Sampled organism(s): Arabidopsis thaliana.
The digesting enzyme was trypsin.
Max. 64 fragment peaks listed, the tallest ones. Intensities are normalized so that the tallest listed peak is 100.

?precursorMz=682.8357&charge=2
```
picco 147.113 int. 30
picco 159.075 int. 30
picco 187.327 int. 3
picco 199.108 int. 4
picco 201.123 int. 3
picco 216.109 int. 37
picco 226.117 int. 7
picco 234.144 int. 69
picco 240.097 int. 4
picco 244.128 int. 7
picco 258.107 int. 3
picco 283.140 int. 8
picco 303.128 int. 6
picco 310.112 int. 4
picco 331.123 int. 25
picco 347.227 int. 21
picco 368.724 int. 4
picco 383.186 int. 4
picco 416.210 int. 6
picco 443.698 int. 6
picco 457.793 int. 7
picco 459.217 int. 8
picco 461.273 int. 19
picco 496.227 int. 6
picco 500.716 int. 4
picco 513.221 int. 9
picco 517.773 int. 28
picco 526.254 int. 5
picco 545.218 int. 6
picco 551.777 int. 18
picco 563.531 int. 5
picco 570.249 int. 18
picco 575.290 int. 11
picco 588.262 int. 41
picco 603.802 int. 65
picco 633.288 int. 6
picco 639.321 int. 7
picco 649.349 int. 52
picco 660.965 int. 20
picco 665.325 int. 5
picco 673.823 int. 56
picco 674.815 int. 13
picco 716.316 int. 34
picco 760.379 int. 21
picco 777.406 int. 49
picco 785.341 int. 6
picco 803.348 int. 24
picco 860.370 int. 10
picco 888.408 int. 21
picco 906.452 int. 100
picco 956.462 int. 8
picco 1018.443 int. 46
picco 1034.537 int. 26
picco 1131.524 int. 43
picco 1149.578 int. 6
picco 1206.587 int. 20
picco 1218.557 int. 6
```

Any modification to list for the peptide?
No reportable modification.

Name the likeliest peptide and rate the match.
1. SAGDKEQSTNLSK - confident

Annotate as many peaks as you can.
[(147.113, "y1"), (234.144, "y2"), (347.227, "y3"), (461.273, "y4"), (649.349, "y6"), (777.406, "y7"), (906.452, "y8"), (1034.537, "y9"), (517.773, "y9^2"), (1149.578, "y10"), (575.290, "y10^2"), (1206.587, "y11"), (603.802, "y11^2"), (639.321, "y12^2"), (159.075, "b2"), (331.123, "b4"), (459.217, "b5"), (588.262, "b6"), (716.316, "b7"), (803.348, "b8"), (1018.443, "b10"), (1131.524, "b11"), (1218.557, "b12"), (760.379, "y7-NH3"), (570.249, "b6-H2O"), (785.341, "b8-H2O"), (443.698, "b9-H2O^2"), (500.716, "b10-H2O^2"), (303.128, "a4"), (673.823, "parent-H2O^2"), (201.123, "internal LS"), (240.097, "internal EQ-H2O"), (244.128, "internal DK"), (258.107, "internal EQ"), (416.210, "internal STNL")]